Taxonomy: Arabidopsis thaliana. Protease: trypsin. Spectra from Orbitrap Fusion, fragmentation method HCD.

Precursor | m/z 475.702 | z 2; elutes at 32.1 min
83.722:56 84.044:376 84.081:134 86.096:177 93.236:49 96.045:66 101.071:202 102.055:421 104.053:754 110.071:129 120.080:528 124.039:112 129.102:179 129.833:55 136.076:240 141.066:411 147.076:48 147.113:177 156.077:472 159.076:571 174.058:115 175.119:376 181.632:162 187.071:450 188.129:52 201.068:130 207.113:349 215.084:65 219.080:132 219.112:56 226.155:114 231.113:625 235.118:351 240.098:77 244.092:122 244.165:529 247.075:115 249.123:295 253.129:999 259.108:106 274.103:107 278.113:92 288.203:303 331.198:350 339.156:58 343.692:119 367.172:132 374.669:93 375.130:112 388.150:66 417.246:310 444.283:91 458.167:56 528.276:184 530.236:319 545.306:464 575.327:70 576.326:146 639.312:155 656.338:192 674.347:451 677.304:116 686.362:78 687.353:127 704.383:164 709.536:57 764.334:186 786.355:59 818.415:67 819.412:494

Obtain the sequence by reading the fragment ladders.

The precursor is at m/z 475.702, its charge is 2+, and its neutral mass is 949.389 Da.

y series read C-terminus first; origin at water plus a proton (19.018):
y1 156.077: +137.059 = H
y2 253.129: +97.052 = P
y3 367.172: +114.043 = N
y4 530.236: +163.064 = Y
y5 677.304: +147.068 = F
y6 764.334: +87.030 = S
What remains between the final y ion and the whole peptide (MH+)? 186.06 = possibly W, or A + D, or E + G (order not shown)

b-ion series, N-terminus onward, starting at 1.007 (a proton):
b ion 187.071: +186.064 = possibly W, or A + D, or E + G (order not shown)
b ion 274.103: +87.032 = S

Sequence with mass gaps: <186.064>SFYNPH.

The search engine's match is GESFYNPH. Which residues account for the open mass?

Gap 186.064 -> GE (186.064)
Total: 949.393 Da calculated, 949.389 Da from the precursor.

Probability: 99%
Assigned peaks: E-18 immonium at 84.044, E immonium at 102.055, H immonium at 110.071, F immonium at 120.080, Y immonium at 136.076, y1 at 156.077, a2 at 159.076, b2 at 187.071, y2-18 at 235.118, y2 at 253.129, b3 at 274.103, y5^2+ at 339.156, y3 at 367.172, y4 at 530.236, y5 at 677.304, y6 at 764.334